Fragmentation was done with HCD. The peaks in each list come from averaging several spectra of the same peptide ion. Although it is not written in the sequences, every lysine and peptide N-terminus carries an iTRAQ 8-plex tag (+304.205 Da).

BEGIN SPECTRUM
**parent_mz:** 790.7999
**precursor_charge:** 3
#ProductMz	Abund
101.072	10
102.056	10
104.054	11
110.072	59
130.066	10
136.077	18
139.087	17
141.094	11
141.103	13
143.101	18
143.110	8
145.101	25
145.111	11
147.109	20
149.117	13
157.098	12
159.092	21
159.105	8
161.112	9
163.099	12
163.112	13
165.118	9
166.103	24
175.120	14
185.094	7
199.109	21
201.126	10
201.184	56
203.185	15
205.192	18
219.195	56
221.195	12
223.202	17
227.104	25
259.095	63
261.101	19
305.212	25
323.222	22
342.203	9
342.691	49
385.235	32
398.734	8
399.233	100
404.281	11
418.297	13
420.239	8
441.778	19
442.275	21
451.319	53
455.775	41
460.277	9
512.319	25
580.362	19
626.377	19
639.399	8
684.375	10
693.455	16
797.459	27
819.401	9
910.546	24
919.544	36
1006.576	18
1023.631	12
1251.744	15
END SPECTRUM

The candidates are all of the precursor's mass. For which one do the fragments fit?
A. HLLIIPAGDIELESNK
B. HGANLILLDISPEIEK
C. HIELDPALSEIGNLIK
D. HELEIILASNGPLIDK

B, peptide HGANLILLDISPEIEK.

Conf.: 99%
Fragment ions: y1 +K (451.319) | y2 +E (580.362) | y3 +I (693.455) | y5 +PE (919.544) | y5++ (460.277) | y6 +S (1006.576) | b1 +H (442.275) | b4 +GAN (684.375) | b4++ (342.691) | b5 +L (797.459) | b5++ (399.233) | b6 +I (910.546) | b6++ (455.775) | b7 +L (1023.631) | b7++ (512.319) | b9 +LD (1251.744) | b9++ (626.377) | int SP-CO (157.098) | int SP (185.094) | int PE-CO (199.109) | int IS (201.126) | int PE (227.104) | int LLD (342.203) | E immonium (102.056) | H immonium (110.072) | cleaved tag (305.212)